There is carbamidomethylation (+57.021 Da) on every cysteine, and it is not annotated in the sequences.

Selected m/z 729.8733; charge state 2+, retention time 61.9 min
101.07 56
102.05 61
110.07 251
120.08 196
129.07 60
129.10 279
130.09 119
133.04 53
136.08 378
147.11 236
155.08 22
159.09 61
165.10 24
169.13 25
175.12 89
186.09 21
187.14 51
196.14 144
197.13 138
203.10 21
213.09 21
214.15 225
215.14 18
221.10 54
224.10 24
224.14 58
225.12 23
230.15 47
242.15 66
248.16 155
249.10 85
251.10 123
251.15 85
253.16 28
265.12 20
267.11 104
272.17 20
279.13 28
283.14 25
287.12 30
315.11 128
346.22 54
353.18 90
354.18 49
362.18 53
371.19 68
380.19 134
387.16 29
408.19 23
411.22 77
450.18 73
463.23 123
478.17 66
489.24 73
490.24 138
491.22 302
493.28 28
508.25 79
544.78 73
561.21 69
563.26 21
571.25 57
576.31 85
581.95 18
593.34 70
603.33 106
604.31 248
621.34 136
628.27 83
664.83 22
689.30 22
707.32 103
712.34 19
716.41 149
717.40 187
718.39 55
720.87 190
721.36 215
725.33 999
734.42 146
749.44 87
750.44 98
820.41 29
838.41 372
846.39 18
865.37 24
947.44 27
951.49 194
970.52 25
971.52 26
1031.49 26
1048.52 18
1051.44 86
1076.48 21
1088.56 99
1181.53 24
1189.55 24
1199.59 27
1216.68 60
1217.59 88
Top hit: QIEHLLPGCYTK
Certainty: 99%
Other candidates: none in contention
Monoisotopic mass: 1457.7337 Da; Intensity explained: 74%; Backbone bonds with an ion: 10 of 11; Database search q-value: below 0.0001; Residues whose order the peaks leave open: Q1-I2
Fragment ions: 147.11 -> y1; 248.16 -> y2; 411.22 -> y3; 571.25 -> y4; 628.27 -> y5; 725.33 -> y6; 838.41 -> y7; 951.49 -> y8; 1088.56 -> y9; 544.78 -> y9^2; 1217.59 -> y10; 242.15 -> b2; 371.19 -> b3; 508.25 -> b4; 621.34 -> b5; 734.42 -> b6; 1048.52 -> b9; 129.10 -> y1-H2O; 130.09 -> y1-NH3; 230.15 -> y2-H2O; 707.32 -> y6-H2O; 820.41 -> y7-H2O; 1199.59 -> y10-H2O; 224.14 -> b2-H2O; 225.12 -> b2-NH3; 353.18 -> b3-H2O; 490.24 -> b4-H2O; 491.22 -> b4-NH3; 603.33 -> b5-H2O; 604.31 -> b5-NH3; 716.41 -> b6-H2O; 717.40 -> b6-NH3; 1031.49 -> b9-NH3; 101.07 -> a1; 214.15 -> a2; 593.34 -> a5; 720.87 -> precursor-H2O^2; 721.36 -> precursor-NH3^2; 155.08 -> internal PG; 249.10 -> internal EH-H2O; 251.15 -> internal HL; 265.12 -> internal YT; 267.11 -> internal EH; 315.11 -> internal PGC; 362.18 -> internal IEH-H2O; 380.19 -> internal IEH; 478.17 -> internal PGCY; 493.28 -> internal IEHL; 102.05 -> imm(E); 110.07 -> imm(H); 133.04 -> imm(C(cam)); 136.08 -> imm(Y)

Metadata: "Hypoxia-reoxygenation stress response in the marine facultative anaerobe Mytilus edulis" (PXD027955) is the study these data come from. Source species: Mytilus edulis. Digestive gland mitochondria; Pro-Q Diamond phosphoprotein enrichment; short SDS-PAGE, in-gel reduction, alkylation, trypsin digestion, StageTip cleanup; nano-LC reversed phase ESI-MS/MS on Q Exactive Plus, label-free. Experimental condition: material: digestive gland mitochondria; extract: phosphoprotein enrichment; treatment: hypoxia-reoxygenation (10 min anoxia, 15 min reoxygenation). The proteins underwent trypsin digestion.